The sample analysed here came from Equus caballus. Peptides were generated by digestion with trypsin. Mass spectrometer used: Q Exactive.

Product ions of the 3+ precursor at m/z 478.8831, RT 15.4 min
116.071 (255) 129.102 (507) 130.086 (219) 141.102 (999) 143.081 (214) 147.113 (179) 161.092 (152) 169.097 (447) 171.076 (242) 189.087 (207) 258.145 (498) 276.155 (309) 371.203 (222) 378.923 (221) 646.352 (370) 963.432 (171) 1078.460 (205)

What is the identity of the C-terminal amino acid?
K, that is, lysine.

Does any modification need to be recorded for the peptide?
No, none.

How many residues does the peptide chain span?
Peptide length = 13 residues.

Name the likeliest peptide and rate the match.
PASTDSDDVRDEK
P(correct): 0.99

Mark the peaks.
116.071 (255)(unknown) 129.102 (507)(y1-H2O) 130.086 (219)(y1-NH3) 141.102 (999)(a2) 143.081 (214)(unknown) 147.113 (179)(y1) 161.092 (152)(int ST-CO) 169.097 (447)(b2) 171.076 (242)(int ST-H2O) 189.087 (207)(int ST) 258.145 (498)(y2-H2O) 276.155 (309)(y2) 371.203 (222)(int DVR) 378.923 (221)(unknown) 646.352 (370)(y5) 963.432 (171)(y8) 1078.460 (205)(y9)

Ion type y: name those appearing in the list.
y1, y2, y5, y8 and y9.